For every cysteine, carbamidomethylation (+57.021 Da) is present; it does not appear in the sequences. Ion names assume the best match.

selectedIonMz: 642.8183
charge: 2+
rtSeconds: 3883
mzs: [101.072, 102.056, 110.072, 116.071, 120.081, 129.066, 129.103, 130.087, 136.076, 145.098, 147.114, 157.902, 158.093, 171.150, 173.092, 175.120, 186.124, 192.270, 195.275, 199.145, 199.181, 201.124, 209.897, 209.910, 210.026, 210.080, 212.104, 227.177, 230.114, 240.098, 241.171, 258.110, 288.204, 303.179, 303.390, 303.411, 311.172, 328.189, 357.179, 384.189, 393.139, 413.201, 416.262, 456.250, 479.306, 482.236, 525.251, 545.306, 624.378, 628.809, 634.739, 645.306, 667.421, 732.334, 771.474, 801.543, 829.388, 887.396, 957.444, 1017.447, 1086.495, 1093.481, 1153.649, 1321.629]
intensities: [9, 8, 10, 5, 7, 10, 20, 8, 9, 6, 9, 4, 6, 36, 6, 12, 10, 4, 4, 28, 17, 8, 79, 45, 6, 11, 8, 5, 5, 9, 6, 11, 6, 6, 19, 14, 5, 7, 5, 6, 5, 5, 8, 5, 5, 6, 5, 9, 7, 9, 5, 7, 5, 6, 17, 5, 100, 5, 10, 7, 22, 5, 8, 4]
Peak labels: Q immonium (101.072) | E immonium (102.056) | Y immonium (136.076) | y1-NH3 (158.093) | a2 (171.150) | y1 (175.120) | b2 (199.145) | b3 (328.189) | internal VEQ (357.179) | b4 (456.250) | y4 (482.236) | y5 (645.306) | y6 (732.334) | y7 (829.388) | y8 (957.444) | y9 (1086.495) | b10-NH3 (1093.481)
Potential peptides:
1) VVEQPSYSYGR: 0.99
Formula: C57H85N15O19
Precursor error: +5.8 ppm
Cleavages seen: 7 of 10
Protein: LD43171p (Dmel\CG32564, Q8IR01)
Location: 123-133
Species: Drosophila melanogaster
Observed mass: 1283.622 Da

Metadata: The sample was taken from Drosophila melanogaster. Protease for the digest: trypsin. Fragmentation: HCD.